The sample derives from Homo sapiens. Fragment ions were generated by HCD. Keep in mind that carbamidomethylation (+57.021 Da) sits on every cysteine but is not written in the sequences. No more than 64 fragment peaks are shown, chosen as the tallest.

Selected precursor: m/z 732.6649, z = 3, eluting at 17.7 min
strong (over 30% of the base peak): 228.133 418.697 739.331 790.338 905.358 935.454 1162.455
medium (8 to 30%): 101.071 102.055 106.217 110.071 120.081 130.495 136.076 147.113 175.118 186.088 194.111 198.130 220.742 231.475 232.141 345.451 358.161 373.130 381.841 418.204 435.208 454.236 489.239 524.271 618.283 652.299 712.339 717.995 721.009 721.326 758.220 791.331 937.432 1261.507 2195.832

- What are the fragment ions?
  - 175.118: y(1)
- 232.141: y(2)
- 418.204: y(4)
- 489.239: y(5)
- 618.283: y(6)
- 790.338: y(8)
- 905.358: y(9)
- 1162.455: y(11)
- 1261.507: y(12)
- 186.088: b(2)
- 739.331: b(7)
- 418.697: b(8)²⁺
- 935.454: b(9)
- 721.326: b(7)-H2O
- 228.133: int VQ
- 101.071: immonium Q
- 102.055: immonium E
- 110.071: immonium H

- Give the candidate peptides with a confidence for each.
  1. NAVHSTEPVVQEN(+0.98)GDEAGEGR - 99%

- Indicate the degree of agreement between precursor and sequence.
  The error is +0.1 ppm relative to the theoretical m/z of 732.6648.

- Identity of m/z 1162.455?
  The annotation at m/z 1162.455 is y(11), which stands for the last 11 residues (QENGDEAGEGR), charge 1+.

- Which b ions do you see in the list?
  b2, b7, b8 and b9.

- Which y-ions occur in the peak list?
  y1, y2, y4, y5, y6, y8, y9, y11 and y12.